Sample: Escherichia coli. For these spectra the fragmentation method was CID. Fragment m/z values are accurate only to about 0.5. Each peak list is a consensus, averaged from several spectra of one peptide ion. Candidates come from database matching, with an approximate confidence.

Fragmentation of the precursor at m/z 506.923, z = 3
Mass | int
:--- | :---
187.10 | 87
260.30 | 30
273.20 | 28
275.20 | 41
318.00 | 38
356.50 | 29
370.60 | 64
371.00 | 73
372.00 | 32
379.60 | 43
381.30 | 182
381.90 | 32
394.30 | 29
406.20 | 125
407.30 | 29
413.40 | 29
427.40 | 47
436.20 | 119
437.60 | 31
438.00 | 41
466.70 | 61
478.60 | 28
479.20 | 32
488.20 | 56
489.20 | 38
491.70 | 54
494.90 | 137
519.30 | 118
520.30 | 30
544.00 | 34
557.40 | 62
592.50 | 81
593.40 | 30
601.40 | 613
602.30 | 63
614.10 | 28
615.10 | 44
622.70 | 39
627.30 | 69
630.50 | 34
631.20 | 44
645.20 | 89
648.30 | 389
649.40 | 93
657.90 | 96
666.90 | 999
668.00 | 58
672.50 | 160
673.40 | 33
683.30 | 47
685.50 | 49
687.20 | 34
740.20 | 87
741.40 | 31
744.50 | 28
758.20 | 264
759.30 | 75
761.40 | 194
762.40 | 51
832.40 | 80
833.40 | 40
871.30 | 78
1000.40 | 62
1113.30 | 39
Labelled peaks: b2+ 187.10; y2+ 275.20; b3+ 318.00; b7++ 379.60; y6++ 381.30; y3+ 406.20; y3+ iso1 407.30; b8++ 436.20; y8++ 488.20; y4+ 519.30; y4+ iso1 520.30; b10++ 557.40; y10-H2O++ 592.50; y10++ 601.40; b6+ 645.20; y5+ 648.30; y5+ iso1 649.40; y11-H2O++ 657.90; y11++ 666.90; b7-H2O+ 740.20; b7+ 758.20; b7+ iso1 759.30; y6+ 761.40; y6+ iso1 762.40; b8+ 871.30; b9+ 1000.40
Putative peptide: GEMPETLLEIMQK
Estimated confidence: confident
Calculated monoisotopic mass: 1517.7470 Da | Intensity explained: 69% | Protein: Universal stress protein D (uspD, P0AAB8) | Location: 89-101 | Taxon: Escherichia coli | Stretches of unproven order: G1-E2, P4-E5, Q12-K13